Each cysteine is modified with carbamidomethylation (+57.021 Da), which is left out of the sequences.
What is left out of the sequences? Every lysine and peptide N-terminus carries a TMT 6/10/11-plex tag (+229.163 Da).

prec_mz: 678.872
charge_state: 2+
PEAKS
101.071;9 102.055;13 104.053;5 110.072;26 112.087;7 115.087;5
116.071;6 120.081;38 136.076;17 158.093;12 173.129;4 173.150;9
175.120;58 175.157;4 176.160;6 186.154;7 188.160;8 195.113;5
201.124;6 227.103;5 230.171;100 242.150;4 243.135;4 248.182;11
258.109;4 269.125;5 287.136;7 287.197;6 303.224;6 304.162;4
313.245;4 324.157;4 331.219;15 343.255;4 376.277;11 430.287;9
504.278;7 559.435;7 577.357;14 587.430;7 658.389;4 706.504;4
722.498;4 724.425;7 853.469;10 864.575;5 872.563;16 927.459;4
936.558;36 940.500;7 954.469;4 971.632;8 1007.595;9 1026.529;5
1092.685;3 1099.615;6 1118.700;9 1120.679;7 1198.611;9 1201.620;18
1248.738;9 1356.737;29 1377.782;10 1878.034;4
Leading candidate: TVFFESLER 0.99
Formula: C60[13C]4H98N13[15N]O18; Calculated monoisotopic mass: 1355.7288 Da; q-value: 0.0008; Residues whose order the peaks leave open: none
Annotation:
* 230.171 = tag ion
* 175.120 = y1
* 120.081 = F immonium
* 1356.737 = prec
* 331.219 = b1
* 577.357 = b3
* 102.055 = E immonium
* 158.093 = y1-NH3
* 853.469 = b5
* 430.287 = b2
* 940.500 = b6
* 504.278 = y4
* 112.087 = R-NH3 immonium
* 287.136 = y2-NH3
* 724.425 = b4
* 303.224 = a1
* 1026.529 = y8
* 927.459 = y7
* 304.162 = y2

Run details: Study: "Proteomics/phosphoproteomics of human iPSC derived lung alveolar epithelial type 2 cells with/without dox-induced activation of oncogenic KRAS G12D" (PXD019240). Species of origin: Homo sapiens. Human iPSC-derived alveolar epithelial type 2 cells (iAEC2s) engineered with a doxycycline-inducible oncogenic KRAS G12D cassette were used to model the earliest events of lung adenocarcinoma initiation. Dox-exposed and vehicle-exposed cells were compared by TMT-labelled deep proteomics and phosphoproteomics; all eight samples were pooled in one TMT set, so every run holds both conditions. Sample details: strain: iPSC line with NKX2-1 GFP and SFTPC tdTomato reporters; material: iPSC-derived alveolar epithelial type 2 cells; genotype: doxycycline-inducible KRAS G12D in AAVS1; extract: whole proteome; tmt mix: doxycycline vs vehicle. Enzyme used for proteolysis: trypsin. The peptides were measured on Q Exactive HF-X. Fragment m/z values are singly charged equivalents where a charge could be assigned, and as recorded otherwise.